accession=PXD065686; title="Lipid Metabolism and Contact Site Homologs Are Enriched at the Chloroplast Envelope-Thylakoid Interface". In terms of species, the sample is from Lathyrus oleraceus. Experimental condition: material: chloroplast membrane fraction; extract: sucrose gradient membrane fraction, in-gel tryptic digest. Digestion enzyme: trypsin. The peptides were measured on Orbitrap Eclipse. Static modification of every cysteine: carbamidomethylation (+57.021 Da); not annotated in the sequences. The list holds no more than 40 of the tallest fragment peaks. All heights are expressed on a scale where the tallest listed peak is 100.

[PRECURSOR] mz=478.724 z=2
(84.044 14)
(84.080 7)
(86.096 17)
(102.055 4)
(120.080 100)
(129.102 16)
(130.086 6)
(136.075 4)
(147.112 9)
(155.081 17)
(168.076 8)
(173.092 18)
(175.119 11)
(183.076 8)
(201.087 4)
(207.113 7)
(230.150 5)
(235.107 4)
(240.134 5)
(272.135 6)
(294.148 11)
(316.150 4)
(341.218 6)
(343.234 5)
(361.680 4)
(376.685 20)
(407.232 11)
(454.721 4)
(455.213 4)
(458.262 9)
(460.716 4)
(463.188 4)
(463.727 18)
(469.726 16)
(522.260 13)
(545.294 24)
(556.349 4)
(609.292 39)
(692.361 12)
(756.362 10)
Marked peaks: 147.112 y1 | 294.148 y2 | 407.232 y3 | 522.260 y4 | 609.292 y5 | 756.362 y6 | 201.087 b2 | 129.102 y1-H2O | 130.086 y1-NH3 | 230.150 y2-CH4SO | 343.234 y3-CH4SO | 458.262 y4-CH4SO | 545.294 y5-CH4SO | 692.361 y6-CH4SO | 183.076 b2-H2O | 102.055 a1 | 173.092 a2 | 207.113 FS-CO internal | 235.107 FS internal | 316.150 SDL internal | 463.188 SDLM(ox) internal | 84.044 E-H2O immonium | 84.080 K-NH3 immonium | 86.096 L/I immonium | 120.080 F immonium
Plausible peptides:
1. EAFSDLM(ox)K [confident, 99%]
Molecular formula: C41H65N9O15S
Explained intensity: 73%
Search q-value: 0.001
Taxon: Pisum sativum
Precursor neutral mass: 955.433 Da